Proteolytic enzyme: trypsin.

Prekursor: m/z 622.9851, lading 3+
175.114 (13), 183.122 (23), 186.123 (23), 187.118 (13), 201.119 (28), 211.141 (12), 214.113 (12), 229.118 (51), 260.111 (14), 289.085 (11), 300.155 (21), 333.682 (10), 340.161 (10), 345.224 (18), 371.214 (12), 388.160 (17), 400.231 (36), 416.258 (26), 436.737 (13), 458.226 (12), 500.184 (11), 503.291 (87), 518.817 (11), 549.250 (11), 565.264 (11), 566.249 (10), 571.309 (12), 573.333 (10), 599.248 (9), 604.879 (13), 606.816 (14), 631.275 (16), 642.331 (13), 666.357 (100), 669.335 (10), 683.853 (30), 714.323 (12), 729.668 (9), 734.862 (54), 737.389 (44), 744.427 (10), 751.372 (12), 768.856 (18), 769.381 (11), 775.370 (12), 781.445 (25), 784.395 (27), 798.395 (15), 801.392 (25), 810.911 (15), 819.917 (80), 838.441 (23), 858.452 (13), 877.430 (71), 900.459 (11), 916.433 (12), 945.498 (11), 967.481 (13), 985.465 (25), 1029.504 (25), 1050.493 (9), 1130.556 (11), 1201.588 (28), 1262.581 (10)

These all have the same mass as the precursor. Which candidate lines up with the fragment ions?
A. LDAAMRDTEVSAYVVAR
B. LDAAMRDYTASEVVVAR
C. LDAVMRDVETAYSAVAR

LDAVMRDVETAYSAVAR, labeled C.

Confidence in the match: 99%
Labelled peaks:
mz,ion
666.357,y6
503.291,y5
819.917,y15++
877.430,y16++
734.862,y13++
229.118,b2
737.389,y7
1201.588,b11
784.395,y14++
416.258,y4
1029.504,b9
801.392,b7
838.441,y8
300.155,b3
345.224,y3
810.911,y15-H2O++
967.481,y9
900.459,b8
1130.556,b10
333.682,y6++